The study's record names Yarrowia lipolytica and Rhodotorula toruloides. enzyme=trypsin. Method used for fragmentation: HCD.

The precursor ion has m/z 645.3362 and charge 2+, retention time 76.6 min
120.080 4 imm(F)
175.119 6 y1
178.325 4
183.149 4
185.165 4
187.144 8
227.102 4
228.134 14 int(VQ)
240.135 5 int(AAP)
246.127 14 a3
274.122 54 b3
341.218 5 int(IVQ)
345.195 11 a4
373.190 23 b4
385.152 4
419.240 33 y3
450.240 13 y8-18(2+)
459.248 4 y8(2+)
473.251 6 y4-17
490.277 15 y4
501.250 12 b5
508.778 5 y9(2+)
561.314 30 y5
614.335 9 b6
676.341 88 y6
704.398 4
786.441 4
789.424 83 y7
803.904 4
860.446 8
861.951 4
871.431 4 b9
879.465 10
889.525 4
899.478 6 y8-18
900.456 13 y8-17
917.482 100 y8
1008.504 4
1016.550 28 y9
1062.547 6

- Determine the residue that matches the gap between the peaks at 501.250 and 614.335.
  The difference is 113.085, which corresponds to leucine or isoleucine (L/I), residue mass 113.084.

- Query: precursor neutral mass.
  The expression (m/z − 1.00728) × 2 evaluates to 1288.658 Da.

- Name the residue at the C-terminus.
  R = arginine.

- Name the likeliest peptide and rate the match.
  1) GCIVQIDAAPFR, probability 0.99

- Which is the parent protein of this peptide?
  40S ribosomal protein S8 (RHTO0S_10e04632g, A0A061BDN5, Rhodotorula toruloides), residues 99 to 110; the same sequence is also encoded elsewhere (other genes: 2).

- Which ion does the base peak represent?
  The signal at m/z 917.482 is annotated y8: the last 8 residues (QIDAAPFR), charge 1+.

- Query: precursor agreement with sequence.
  Error -1.5 ppm vs. calculated m/z 645.3372.

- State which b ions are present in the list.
  b3, b4, b5, b6 and b9.